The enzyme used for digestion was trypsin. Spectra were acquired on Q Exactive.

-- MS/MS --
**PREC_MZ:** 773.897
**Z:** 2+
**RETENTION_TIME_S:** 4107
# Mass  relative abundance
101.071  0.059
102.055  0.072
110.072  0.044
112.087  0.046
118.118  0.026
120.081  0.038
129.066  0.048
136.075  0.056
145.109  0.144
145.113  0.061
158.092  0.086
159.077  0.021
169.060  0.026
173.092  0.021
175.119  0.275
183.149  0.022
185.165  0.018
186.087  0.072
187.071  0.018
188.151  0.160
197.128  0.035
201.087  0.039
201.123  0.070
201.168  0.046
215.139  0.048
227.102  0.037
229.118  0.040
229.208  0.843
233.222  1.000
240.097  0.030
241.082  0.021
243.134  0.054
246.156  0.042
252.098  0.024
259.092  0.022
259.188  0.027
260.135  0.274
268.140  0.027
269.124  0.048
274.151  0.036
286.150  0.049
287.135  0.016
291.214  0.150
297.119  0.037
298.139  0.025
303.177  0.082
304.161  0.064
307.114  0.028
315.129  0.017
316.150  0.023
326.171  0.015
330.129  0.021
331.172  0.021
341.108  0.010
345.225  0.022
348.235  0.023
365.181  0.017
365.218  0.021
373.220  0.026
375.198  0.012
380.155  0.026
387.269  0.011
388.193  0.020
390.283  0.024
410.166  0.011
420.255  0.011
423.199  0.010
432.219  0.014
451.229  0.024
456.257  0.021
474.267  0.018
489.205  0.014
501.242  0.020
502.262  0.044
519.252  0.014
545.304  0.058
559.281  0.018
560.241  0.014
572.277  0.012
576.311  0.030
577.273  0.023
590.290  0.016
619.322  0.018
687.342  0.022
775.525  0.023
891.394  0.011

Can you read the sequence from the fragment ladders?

Given a precursor m/z of 773.897 and a charge of 2+, the neutral mass equals 1545.779 Da.

From a start of water plus a proton (19.018), the y ions read from the C-terminal end:
y1 175.119: +156.101 = R
y2 303.177: +128.058 = Q
y3 432.219: +129.042 = E
y4 545.304: +113.085 = L/I
Delta mass, final y ion to intact peptide (MH+): 1001.48 = a stretch that the mass alone does not identify

b series, read from the N-terminus, starting from a proton (1.007):
b1 260.135: +259.128 = D with the terminal +144.10
b2 373.220: +113.085 = L/I
b3 502.262: +129.042 = E
b4 559.281: +57.019 = G
b5 687.342: +128.061 = Q

From b 687.342, y 545.304 and the neutral mass: 315.15 = a stretch that the mass alone does not identify

What the steps support is (+144.10)-DLEGQ(315.15 Da)LEQR; they leave the rest open. I and L are not distinguished.

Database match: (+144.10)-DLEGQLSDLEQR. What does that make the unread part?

LSD accounts for the 315.15 gap (calc. 315.143).
Calculated mass 1545.776 Da; observed 1545.779 Da.

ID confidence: 0.99
Fragment annotation:
- 175.12: y1
- 303.18: y2
- 432.22: y3
- 545.30: y4
- 260.14: b1
- 373.22: b2
- 502.26: b3
- 559.28: b4
- 687.34: b5
- 158.09: y1-NH3
- 286.15: y2-NH3
- 365.18: y6-H2O^2
- 345.23: a2
- 474.27: a3
- 101.07: Imm-Q
- 102.06: Imm-E
- 112.09: Imm-R-NH3
- 145.11: whole tag